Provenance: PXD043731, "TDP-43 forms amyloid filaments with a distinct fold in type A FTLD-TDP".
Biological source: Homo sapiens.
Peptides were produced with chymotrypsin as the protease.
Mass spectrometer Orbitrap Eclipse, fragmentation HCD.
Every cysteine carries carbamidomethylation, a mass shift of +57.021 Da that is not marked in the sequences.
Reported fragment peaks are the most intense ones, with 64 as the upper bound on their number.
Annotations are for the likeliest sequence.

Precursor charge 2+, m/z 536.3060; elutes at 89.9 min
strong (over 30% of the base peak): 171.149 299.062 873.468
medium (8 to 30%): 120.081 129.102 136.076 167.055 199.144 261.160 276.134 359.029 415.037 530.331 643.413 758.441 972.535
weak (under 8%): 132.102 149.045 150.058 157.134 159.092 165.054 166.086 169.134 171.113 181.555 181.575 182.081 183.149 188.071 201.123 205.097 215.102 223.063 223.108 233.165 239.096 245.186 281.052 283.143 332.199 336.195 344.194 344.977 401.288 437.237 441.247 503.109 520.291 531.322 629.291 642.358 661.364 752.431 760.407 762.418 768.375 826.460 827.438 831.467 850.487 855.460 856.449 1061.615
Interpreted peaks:
| m/z | ion |
|---|---|
| 873.468 | y7 |
| 171.149 | a2 |
| 758.441 | y6 |
| 643.413 | y5 |
| 972.535 | y8 |
| 199.144 | b2 |
| 530.331 | y4 |
| 132.102 | y1 |
| 401.288 | y3 |
| 855.460 | y7-H2O |
| 437.237 | y7++ |
| 215.102 | int. VD |
| 245.186 | y2 |
Putative IDs:
- VVDDIERLL: near certain, 99%
Mods: none | Precursor mass error: +0.3 ppm | Share of listed intensity explained: 45% | Taxon: Homo sapiens | Precursor neutral mass: 1070.597 Da | Cleavage: one end was not made by the enzyme | Residues whose order the peaks leave open: none